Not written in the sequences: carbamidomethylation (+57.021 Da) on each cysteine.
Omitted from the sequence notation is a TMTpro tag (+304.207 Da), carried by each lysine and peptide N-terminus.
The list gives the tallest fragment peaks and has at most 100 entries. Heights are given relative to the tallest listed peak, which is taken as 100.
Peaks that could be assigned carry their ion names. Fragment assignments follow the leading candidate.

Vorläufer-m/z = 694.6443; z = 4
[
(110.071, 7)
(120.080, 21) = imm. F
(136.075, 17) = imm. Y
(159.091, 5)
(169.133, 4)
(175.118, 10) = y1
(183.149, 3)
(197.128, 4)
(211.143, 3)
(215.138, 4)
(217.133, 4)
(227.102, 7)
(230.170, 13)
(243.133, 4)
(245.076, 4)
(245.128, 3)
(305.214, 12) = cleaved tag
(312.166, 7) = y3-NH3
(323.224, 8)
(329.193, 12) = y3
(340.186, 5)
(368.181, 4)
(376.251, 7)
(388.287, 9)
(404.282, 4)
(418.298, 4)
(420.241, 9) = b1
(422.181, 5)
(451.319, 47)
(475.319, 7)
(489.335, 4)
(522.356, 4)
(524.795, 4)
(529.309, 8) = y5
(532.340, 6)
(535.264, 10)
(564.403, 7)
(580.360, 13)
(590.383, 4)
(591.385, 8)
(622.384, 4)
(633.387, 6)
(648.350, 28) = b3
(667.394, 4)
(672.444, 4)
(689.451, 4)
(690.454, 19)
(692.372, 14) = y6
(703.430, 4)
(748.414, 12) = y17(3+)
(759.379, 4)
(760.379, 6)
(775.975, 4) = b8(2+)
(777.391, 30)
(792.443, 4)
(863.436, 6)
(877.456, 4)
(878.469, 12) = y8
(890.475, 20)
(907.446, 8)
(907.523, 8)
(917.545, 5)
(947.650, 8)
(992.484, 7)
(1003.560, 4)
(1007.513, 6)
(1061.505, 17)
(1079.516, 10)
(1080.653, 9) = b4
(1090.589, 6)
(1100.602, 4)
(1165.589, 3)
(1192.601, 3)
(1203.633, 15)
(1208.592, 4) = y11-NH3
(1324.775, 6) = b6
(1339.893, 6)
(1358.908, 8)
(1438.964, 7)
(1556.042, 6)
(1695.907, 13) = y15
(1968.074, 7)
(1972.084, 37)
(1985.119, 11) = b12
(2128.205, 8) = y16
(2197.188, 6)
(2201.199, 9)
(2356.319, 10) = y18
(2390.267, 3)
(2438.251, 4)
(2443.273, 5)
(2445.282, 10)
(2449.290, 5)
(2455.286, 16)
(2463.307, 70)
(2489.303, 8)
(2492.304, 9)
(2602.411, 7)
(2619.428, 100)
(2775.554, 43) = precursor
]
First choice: DLDKPFLLPVESVYSIPGR with a sodium ion in place of a proton (+21.982 Da); the site is not settled
Conf.: good
Close rivals: none in contention
Protein: Elongation factor Tu, mitochondrial (Tufm, Q8BFR5)

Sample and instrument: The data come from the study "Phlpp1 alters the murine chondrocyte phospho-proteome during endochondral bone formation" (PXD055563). The sample analysed here came from Mus musculus. Sample conditions: material: chondrocytes; extract: total protein (unenriched); fraction: 12. Proteins were subjected to digestion with trypsin. Instrument = Orbitrap Fusion Lumos.